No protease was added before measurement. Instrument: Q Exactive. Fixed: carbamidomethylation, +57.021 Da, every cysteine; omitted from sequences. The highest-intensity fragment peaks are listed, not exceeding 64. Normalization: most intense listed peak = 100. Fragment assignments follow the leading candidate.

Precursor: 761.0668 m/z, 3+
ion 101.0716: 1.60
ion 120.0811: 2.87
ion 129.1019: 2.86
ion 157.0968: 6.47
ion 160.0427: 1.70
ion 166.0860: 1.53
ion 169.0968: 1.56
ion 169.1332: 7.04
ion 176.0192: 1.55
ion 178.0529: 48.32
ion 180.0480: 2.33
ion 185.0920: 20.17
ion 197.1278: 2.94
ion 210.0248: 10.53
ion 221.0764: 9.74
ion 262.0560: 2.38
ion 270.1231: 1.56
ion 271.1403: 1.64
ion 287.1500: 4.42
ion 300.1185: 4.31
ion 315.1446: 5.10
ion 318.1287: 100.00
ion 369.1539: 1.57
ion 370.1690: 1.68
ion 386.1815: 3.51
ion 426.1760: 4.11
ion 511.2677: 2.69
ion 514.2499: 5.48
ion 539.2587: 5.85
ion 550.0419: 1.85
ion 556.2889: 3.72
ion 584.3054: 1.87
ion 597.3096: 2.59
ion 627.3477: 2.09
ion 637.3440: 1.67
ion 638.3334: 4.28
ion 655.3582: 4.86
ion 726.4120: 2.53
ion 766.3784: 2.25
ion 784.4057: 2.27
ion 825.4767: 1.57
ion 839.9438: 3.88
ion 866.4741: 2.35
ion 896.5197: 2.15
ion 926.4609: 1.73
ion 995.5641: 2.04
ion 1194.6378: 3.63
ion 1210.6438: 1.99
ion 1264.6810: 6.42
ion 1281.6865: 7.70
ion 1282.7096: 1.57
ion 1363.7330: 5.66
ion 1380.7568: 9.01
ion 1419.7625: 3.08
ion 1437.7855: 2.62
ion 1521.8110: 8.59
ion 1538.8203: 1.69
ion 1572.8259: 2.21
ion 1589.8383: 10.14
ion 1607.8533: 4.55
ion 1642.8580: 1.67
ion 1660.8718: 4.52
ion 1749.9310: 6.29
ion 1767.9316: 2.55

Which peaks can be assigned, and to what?
y2 at 221.0764, y3 at 318.1287, y5 at 514.2499, b2 at 315.1446, b3 at 386.1815, b5 at 556.2889, b6 at 655.3582, b7 at 784.4057, b11 at 1210.6438, b12 at 1281.6865, b13 at 1380.7568, b14 at 1437.7855, b15 at 1538.8203, b18 at 1767.9316, y3-H2O at 300.1185, b3-NH3 at 369.1539, b4-NH3 at 426.1760, b5-NH3 at 539.2587, b6-H2O at 637.3440, b6-NH3 at 638.3334, b7-H2O at 766.3784, b11-NH3^2 at 597.3096, b12-NH3 at 1264.6810, b13-NH3 at 1363.7330, b14-H2O at 1419.7625, b15-NH3 at 1521.8110, b16-H2O at 1607.8533, b17-H2O^2 at 839.9438, b18-H2O at 1749.9310, a1 at 101.0716, a2 at 287.1500, internal VG-CO at 129.1019, internal VG at 157.0968, internal AP at 169.0968, internal PV-CO at 169.1332, internal PS at 185.0920, internal PV at 197.1278, internal QAA at 271.1403

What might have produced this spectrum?
QWAGLVEKVQAAVGTSAAPVPSD
Probability: 99%

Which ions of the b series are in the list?
b2, b3, b5, b6, b7, b11, b12, b13, b14, b15 and b18.

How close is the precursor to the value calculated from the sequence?
Calculated m/z 761.0656 implies an error of +1.6 ppm.